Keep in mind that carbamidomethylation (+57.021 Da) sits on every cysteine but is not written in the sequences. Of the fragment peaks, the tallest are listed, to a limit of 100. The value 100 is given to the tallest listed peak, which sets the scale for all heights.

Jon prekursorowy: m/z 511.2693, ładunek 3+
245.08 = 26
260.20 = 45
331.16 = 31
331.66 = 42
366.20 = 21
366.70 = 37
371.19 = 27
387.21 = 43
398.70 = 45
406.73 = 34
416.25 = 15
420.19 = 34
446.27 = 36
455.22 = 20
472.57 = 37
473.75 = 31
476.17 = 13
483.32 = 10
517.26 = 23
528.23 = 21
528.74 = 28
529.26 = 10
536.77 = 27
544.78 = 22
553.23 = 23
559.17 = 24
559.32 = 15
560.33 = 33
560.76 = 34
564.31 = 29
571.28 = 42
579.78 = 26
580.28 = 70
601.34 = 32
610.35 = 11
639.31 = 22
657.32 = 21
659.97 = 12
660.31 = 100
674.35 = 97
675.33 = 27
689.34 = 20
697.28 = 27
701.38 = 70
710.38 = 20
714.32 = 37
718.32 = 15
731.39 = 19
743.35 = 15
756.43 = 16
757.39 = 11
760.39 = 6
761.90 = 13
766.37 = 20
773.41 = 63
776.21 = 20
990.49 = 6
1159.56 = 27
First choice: MKREDVVDNANIK
Estimated probability: 0.99
Formula: C63H110N20O22S
Error: +2.4 ppm
Share of listed intensity explained: 29%
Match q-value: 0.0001
Protein match: Phosphoribosylformylglycinamidine cyclo-ligase (SAMN05444388_105101, A0A1M5NRL6)
Taxon: Flavobacterium johnsoniae
Precursor neutral mass: 1530.786 Da
Assignments: y2 = 260.20 | b6-H2O^2 = 371.19 | y7^2 = 387.21 | b3 = 416.25 | y5 = 559.32 | b10-NH3^2 = 571.28 | b10^2 = 579.78 | y6-NH3 = 657.32 | b5 = 660.31 | y6 = 674.35 | y7 = 773.41

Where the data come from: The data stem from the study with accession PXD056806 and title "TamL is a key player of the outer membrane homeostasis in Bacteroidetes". Sample from Flavobacterium johnsoniae. Experimental condition: medium: CYE medium. The protein sample was treated with trypsin for digestion. The instrument was timsTOF Pro.